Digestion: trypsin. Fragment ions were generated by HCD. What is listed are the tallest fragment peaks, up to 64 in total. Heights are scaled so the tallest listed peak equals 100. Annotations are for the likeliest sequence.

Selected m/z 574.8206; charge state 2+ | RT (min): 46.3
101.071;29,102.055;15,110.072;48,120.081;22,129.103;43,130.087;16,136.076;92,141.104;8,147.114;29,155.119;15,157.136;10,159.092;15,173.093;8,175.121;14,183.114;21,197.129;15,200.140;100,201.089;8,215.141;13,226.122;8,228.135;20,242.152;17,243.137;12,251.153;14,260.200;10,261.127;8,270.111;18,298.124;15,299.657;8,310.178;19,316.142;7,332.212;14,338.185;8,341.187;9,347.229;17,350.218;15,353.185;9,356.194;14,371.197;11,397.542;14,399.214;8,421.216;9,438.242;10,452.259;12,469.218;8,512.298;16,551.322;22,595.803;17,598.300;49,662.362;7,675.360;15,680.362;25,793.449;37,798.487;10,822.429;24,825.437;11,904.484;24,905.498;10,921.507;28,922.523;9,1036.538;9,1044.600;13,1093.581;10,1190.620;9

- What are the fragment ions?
  200.140: a2
136.076: Imm-Y
129.103: y1-H2O
793.449: y6
147.114: y1
101.071: Imm-Q
921.507: y7
680.362: y5
904.484: y7-NH3
551.322: y4
228.135: b2
310.178: y2
242.152: internal-LQ
130.087: y1-NH3
102.055: Imm-E
356.194: b3
215.141: internal-LE-CO
243.137: internal-LE
338.185: b3-H2O

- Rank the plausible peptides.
  NLQLELQYK
How sure: 99%

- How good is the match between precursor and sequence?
  The m/z should be 574.8191 in theory, so the error is +2.5 ppm.

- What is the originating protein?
  Large ribosomal subunit protein mL40 (MRPL28, P36527), residues 88 to 96.